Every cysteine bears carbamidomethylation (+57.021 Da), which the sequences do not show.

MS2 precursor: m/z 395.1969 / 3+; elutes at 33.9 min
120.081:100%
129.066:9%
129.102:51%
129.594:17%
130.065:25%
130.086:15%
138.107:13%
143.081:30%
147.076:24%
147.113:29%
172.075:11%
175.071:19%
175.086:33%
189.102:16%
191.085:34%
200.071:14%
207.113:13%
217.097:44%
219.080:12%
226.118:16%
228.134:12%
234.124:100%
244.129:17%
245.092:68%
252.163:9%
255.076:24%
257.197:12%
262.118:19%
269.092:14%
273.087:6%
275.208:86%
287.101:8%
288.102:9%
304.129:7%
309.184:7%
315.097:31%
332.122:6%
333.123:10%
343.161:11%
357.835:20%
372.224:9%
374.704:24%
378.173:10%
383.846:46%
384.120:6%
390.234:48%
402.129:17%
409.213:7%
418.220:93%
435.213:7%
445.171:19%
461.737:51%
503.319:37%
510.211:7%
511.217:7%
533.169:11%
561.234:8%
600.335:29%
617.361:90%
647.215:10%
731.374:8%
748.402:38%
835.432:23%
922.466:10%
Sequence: NFSSMNLDKK
Assignment confidence: confident, 99%
Mods: none; Precursor mass error: -1.2 ppm; Matched intensity: 70%; Backbone bonds with an ion: 8 of 9; Protein's organism: Homo sapiens; Neutral mass: 1182.569 Da; Order not shown by the fragments: N1-F2
Identified fragments:
ion	m/z
imm. F	120.081
a2	234.124
y7(2+)	418.220
y5	617.361
y2	275.208
b2-17	245.092
y1-18	129.102
y8(2+)	461.737
y3	390.234
y6	748.402
y4	503.319
int SM-28	191.085
y1	147.113
y5-17	600.335
int SS-28	147.076
y6(2+)	374.704
y7	835.432
b2	262.118
int SS	175.071
y2-17(2+)	129.594
int DK	244.129
y1-17	130.086
y2(2+)	138.107
int SM	219.080
int NL	228.134
y2-18	257.197
int NLD	343.161
int SMN	333.123
y8	922.466
y4(2+)	252.163
y3-18	372.224
y6-17	731.374
y7-18(2+)	409.213
y5(2+)	309.184
b3-17	332.122

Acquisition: Species: Homo sapiens. Fragmentation method: HCD.